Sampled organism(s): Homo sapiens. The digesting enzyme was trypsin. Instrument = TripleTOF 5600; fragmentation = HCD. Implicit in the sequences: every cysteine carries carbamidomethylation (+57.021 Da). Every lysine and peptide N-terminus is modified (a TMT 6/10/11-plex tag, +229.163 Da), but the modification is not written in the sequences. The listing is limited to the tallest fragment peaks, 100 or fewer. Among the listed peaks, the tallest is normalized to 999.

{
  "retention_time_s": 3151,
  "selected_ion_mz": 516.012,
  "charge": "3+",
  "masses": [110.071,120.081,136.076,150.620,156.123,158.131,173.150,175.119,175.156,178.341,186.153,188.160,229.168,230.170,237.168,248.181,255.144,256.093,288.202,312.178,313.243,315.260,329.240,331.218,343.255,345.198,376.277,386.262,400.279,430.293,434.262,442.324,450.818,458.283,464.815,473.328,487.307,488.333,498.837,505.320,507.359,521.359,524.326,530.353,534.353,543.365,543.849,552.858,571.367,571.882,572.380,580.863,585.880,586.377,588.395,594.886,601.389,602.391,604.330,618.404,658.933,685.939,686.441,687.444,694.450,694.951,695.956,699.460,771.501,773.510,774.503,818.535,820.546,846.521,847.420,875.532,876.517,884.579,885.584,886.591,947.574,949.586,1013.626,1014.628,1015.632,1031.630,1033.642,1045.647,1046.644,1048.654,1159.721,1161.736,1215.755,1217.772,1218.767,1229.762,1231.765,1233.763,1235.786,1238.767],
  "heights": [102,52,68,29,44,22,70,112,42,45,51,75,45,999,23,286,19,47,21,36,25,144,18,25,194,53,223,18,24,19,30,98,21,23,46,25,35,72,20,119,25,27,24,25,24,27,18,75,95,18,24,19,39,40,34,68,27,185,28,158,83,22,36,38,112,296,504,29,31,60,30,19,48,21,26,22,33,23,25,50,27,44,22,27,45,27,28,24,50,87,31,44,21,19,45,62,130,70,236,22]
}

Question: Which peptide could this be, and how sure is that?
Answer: IVEKLEK
Confidence: firm
Not ruled out: none found

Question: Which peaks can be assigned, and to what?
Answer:
ion	m/z
cleaved tag	230.170
a1	315.260
b1	343.255
y1	376.277
b2	442.324
b4++	464.815
y2-H2O	487.307
y4++	488.333
y2	505.320
b5++	521.359
y5-H2O++	543.849
y5++	552.858
b3	571.367
b6++	585.880
VEK internal	586.377
y6++	602.391
y3	618.404
VEKL internal	699.460
prec++	773.510

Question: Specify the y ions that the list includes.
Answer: y1, y2, y3, y4, y5 and y6.

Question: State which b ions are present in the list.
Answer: b1, b2, b3, b4, b5 and b6.

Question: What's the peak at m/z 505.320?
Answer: Peak m/z 505.320 -> y2: the last 2 residues (EK), charge 1+.

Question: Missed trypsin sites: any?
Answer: n = 1; after K4.